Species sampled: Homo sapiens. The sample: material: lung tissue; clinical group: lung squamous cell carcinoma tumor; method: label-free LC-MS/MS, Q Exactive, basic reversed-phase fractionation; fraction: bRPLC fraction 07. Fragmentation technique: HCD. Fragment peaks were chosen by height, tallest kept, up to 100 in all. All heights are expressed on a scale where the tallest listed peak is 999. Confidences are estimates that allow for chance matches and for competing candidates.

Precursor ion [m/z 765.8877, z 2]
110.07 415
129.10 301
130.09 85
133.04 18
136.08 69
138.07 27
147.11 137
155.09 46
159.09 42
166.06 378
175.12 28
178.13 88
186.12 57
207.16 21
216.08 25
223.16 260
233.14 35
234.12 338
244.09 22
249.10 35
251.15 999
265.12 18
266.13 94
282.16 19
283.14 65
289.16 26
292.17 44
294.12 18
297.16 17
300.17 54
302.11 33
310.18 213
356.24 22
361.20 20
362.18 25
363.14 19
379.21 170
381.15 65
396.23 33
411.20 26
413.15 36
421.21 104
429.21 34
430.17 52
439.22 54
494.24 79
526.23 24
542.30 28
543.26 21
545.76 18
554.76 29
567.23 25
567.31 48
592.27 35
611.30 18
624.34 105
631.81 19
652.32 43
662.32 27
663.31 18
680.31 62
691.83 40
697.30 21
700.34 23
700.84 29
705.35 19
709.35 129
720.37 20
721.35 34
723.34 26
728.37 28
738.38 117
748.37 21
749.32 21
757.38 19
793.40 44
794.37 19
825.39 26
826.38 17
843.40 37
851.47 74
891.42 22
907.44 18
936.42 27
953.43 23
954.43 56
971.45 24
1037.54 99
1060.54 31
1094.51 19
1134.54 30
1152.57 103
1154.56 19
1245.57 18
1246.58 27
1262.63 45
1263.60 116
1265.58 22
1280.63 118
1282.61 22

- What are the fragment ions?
  147.11 y1; 310.18 y2; 439.22 y3; 567.31 y4; 624.34 y5; 738.38 y6; 851.47 y7; 1037.54 y8; 1152.57 y9; 1280.63 y10; 709.35 y11++; 251.15 b2; 379.21 b3; 494.24 b4; 680.31 b5; 793.40 b6; 907.44 b7; 611.30 b10++; 129.10 y1-H2O; 130.09 y1-NH3; 292.17 y2-H2O; 421.21 y3-H2O; 720.37 y6-H2O; 721.35 y6-NH3; 1262.63 y10-H2O; 1263.60 y10-NH3; 631.81 y10-H2O++; 700.34 y11-H2O++; 700.84 y11-NH3++; 233.14 b2-H2O; 361.20 b3-H2O; 362.18 b3-NH3; 223.16 a2; 652.32 a5; 757.38 parent-NH3++; 186.12 internal GK; 244.09 internal QD; 266.13 internal HQ; 300.17 internal NGK; 302.11 internal DW; 381.15 internal HQD; 429.21 internal NGKE; 430.17 internal QDW; 543.26 internal QDWL; 567.23 internal HQDW; 110.07 imm. H; 136.08 imm. Y; 159.09 imm. W

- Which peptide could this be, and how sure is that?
  LHQDWLNGKEYK 0.99

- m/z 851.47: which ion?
  m/z 851.47 is due to y7, that is, the last 7 residues (LNGKEYK), charge 1+.

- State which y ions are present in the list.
  y1, y2, y3, y4, y5, y6, y7, y8, y9, y10 and y11.

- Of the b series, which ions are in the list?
  b2, b3, b4, b5, b6, b7 and b10.